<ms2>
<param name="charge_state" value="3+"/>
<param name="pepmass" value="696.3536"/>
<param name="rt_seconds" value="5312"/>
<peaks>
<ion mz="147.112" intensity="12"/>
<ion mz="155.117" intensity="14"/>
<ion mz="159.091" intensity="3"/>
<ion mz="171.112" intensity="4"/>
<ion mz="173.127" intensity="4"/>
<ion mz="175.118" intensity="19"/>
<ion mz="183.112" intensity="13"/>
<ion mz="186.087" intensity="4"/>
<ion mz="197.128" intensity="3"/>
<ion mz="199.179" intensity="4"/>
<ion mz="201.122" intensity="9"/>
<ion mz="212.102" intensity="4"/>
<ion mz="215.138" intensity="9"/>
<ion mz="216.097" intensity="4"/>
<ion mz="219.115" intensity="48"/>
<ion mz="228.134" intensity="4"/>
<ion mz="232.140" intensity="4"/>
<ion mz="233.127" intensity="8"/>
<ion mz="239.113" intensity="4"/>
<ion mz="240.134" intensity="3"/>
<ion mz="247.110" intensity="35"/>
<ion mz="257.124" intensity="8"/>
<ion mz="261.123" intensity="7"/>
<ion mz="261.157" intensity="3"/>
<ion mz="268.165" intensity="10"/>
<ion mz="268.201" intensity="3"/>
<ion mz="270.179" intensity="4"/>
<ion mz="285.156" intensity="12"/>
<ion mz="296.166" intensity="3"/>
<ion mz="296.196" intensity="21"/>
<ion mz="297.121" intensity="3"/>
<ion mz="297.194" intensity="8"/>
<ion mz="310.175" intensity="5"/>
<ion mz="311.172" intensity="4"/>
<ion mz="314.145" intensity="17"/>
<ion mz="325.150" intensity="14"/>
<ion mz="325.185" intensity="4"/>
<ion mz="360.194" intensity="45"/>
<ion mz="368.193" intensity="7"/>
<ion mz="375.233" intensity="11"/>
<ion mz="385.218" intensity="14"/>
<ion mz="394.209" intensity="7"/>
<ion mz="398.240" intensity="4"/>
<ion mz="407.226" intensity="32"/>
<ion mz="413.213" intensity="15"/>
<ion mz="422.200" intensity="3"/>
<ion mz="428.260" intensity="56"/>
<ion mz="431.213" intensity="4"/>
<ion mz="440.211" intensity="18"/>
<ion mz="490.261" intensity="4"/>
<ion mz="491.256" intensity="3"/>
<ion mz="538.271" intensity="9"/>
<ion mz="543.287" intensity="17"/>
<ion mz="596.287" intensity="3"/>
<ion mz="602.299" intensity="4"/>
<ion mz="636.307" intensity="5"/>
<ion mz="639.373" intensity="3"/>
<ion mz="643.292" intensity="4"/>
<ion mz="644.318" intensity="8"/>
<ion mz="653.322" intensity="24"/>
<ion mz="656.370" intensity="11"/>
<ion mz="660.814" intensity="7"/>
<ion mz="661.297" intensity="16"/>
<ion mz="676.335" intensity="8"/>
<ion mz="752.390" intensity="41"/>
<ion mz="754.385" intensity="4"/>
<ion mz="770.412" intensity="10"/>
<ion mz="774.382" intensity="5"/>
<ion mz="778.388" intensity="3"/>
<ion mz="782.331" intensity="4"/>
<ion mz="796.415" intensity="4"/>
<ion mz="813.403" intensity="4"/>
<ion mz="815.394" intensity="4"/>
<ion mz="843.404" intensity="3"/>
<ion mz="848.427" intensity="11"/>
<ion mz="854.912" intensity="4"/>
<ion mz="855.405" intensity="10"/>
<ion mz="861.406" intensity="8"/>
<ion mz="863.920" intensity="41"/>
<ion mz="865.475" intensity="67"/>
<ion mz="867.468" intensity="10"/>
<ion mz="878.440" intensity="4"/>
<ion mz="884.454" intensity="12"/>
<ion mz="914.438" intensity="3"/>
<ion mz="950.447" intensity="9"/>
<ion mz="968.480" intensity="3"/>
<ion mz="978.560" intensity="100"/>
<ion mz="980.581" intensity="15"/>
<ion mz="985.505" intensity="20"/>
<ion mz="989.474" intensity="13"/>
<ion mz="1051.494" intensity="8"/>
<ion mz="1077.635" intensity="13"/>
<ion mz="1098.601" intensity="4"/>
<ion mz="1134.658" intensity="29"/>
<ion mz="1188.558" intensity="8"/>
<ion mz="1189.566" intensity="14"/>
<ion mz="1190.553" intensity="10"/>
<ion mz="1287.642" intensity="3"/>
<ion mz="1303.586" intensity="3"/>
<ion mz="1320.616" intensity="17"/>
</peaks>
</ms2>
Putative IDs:
* KACADATLSQITNNIDPVGR [high]
Theoretical neutral mass: 2086.0477 Da
Protein match: Guanine nucleotide-binding protein G(I)/G(S)/G(T) subunit beta-1 (GNB1, P62873)
Taxon: Homo sapiens
Measured neutral mass: 2086.039 Da
Residues the ladder does not order: K1-T7, P17-V18
Annotated peaks: y1 (175.118) | b2-NH3 (183.112) | y2 (232.140) | b9-H2O++ (422.200) | y4 (428.260) | b9++ (431.213) | int(NIDP) (440.211) | y5 (543.287) | b12++ (602.299) | b7-H2O (643.292) | y6 (656.370) | b7 (661.297) | y7 (770.412) | b8 (774.382) | b9-H2O (843.404) | y16-H2O++ (848.427) | b9 (861.406) | y8 (884.454) | y9-NH3 (968.480) | y9 (985.505) | b10 (989.474) | y10 (1098.601)
Probably co-isolated: GAQGVILVYDVTR, 2+, precursor 695.89. Ions: b3 (257.124) | b4 (314.145) | y3 (375.233) | b5 (413.213) | y4 (490.261) | y5 (653.322) | y6 (752.390) | y7 (865.475) | y8 (978.560) | y9 (1077.635)

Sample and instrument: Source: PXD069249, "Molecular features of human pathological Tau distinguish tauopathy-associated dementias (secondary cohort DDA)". The sample is from Homo sapiens. The sample: material: brain tissue, Brodmann area 39; extract: sarkosyl-insoluble fraction; clinical group: progressive supranuclear palsy. Digestion was done with trypsin. Recorded with HCD fragmentation (instrument: Q Exactive HF).